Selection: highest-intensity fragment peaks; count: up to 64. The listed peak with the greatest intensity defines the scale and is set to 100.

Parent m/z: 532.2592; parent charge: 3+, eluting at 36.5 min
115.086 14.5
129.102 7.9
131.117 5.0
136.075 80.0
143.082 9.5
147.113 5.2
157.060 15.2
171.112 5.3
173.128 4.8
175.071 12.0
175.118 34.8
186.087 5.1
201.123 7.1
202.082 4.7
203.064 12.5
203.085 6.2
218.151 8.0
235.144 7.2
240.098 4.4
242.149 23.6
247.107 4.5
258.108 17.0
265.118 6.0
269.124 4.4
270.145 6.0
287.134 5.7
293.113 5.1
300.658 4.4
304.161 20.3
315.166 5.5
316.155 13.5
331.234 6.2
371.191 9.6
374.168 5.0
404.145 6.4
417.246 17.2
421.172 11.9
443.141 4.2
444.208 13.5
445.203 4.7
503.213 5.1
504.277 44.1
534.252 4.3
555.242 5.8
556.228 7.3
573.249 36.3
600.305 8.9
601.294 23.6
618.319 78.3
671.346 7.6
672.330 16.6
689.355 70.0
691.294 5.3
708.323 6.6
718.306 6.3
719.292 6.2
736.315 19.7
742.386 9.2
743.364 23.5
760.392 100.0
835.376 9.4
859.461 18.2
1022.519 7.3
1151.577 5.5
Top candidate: SDLQEYVAANSLER (99%)
Formula: C67H107N19O26; Calculated monoisotopic mass: 1593.7635 Da; Precursor mass error: -4.8 ppm; Cleavages seen: 11 of 13; Precursor neutral mass: 1593.756 Da; Stretches of unproven order: S1-D2, L3-Q4
Fragment matches: 115.086 [int. AA-CO], 136.075 [immonium Y], 143.082 [int. AA], 171.112 [int. VA], 173.128 [int. SL-CO], 175.071 [a2], 175.118 [y1], 186.087 [int. AN], 201.123 [int. SL], 202.082 [int. NS], 203.064 [b2], 240.098 [int. QE-H2O], 242.149 [int. LQ], 258.108 [int. QE], 265.118 [int. EY-CO], 287.134 [y2-NH3], 293.113 [int. EY], 300.658 [y5-H2O(2+)], 304.161 [y2], 315.166 [int. NSL], 371.191 [int. LQE], 417.246 [y3], 421.172 [int. QEY], 444.208 [b4], 504.277 [y4], 534.252 [int. LQEY], 555.242 [b5-H2O], 556.228 [b5-NH3], 573.249 [b5], 600.305 [y5-H2O], 601.294 [y5-NH3], 618.319 [y5], 671.346 [y6-H2O], 672.330 [y6-NH3], 689.355 [y6], 718.306 [b6-H2O], 719.292 [b6-NH3], 736.315 [b6], 742.386 [y7-H2O], 743.364 [y7-NH3], 760.392 [y7], 835.376 [b7], 859.461 [y8], 1022.519 [y9]

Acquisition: Protease for the digest: trypsin. Data were collected with HCD fragmentation on Orbitrap Exploris 480.